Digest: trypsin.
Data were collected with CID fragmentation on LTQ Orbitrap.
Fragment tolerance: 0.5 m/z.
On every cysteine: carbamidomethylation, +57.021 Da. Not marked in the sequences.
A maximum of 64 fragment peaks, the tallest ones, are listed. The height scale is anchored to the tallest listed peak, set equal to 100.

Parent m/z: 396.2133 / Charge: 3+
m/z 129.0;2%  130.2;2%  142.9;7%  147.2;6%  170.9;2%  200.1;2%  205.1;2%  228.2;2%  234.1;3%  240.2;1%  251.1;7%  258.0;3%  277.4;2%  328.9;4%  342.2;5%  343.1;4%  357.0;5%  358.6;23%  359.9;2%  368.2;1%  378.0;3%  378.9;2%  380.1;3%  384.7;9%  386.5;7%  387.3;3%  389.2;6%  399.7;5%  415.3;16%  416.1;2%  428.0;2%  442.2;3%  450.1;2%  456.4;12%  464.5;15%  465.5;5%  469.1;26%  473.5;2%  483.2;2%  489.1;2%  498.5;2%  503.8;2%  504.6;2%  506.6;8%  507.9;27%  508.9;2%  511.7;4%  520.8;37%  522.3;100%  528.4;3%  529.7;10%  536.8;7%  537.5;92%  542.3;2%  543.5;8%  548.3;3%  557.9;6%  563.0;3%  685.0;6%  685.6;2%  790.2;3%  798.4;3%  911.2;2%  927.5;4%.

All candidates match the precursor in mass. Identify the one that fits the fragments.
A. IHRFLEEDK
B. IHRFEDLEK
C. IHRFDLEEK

The answer is B.

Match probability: 0.99
Fragment annotation: y1 147.2; b2 251.1; y2-H2O 258.0; b5^2+ 342.2; y8^3+ 358.6; b6^2+ 399.7; b7^2+ 456.4; y7^2+ 469.1; b8^2+ 520.8; y8^2+ 537.5; b6 798.4